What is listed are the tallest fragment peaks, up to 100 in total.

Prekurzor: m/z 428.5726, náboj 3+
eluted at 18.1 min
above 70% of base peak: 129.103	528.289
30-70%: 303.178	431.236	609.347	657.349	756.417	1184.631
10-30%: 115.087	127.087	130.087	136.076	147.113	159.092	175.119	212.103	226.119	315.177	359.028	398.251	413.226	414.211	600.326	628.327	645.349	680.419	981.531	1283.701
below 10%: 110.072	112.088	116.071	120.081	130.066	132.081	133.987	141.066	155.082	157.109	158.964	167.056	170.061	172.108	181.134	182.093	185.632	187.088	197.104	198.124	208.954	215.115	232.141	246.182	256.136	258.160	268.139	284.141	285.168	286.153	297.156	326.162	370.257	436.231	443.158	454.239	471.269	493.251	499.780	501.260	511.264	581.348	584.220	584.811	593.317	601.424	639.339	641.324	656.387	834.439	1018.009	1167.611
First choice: VWRGEKPQAGR, 99%
Modifications: none
Mass error: +5.1 ppm
Explained intensity: 47%
Bond coverage: 8 of 10
Observed mass: 1282.696 Da
Order not fixed by the main ion series: R3-E5
Peak labels:
528.289	y5
431.236	y4
303.178	y3
1184.631	y10
756.417	b6
414.211	y4-17
175.119	y1
600.326	a5
1283.701	precursor
981.531	b8
628.327	b5
159.092	imm. W
413.226	y4-18
157.109	y1-18
286.153	b2
112.088	imm. R-17
1167.611	y10-17
471.269	internal-RGEK
256.136	y5-17^2
232.141	y2
258.160	a2
285.168	y3-18
511.264	y5-17
499.780	y9^2
656.387	y6
297.156	internal-PQA
215.115	y2-17

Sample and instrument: The sample: material: cell pellet. The digestion used trypsin. Instrument of acquisition: Q Exactive.